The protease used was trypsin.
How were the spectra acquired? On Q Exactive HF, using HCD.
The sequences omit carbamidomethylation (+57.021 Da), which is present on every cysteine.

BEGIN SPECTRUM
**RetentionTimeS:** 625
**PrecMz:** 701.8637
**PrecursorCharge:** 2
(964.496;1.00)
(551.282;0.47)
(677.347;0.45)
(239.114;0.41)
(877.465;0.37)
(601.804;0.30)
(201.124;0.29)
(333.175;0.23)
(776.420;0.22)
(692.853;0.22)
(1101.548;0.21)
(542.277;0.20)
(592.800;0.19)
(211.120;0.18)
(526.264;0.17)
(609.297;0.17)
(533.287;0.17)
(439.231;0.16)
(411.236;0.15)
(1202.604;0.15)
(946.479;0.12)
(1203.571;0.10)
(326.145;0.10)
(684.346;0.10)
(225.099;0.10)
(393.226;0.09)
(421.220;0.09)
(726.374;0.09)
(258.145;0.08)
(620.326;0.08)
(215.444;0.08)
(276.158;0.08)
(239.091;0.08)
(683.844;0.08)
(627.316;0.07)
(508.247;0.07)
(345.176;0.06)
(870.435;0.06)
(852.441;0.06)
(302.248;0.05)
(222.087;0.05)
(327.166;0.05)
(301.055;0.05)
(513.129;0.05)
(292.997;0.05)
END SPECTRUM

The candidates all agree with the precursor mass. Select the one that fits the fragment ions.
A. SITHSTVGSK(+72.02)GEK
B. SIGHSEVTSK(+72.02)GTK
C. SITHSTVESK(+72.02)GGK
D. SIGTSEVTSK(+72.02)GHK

A, that is, SITHSTVGSK(+72.02)GEK.

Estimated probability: 0.90
Marked peaks:
- 201.124: b2
- 211.120: internal TH-CO
- 225.099: internal HS
- 239.114: internal TH
- 258.145: y2-H2O
- 276.158: y2
- 326.145: internal THS
- 327.166: internal GSK(+72.02)-H2O
- 333.175: y3
- 345.176: internal GSK(+72.02)
- 411.236: a4
- 421.220: b4-H2O
- 439.231: b4
- 508.247: b5-H2O
- 526.264: b5
- 533.287: y4
- 542.277: y10-H2O++
- 551.282: y10++
- 592.800: y11-H2O++
- 601.804: y11++
- 609.297: b6-H2O
- 620.326: y5
- 627.316: b6
- 677.347: y6
- 692.853: p-H2O++
- 726.374: b7
- 776.420: y7
- 870.435: b9
- 877.465: y8
- 946.479: y9-H2O
- 964.496: y9
- 1101.548: y10
- 1202.604: y11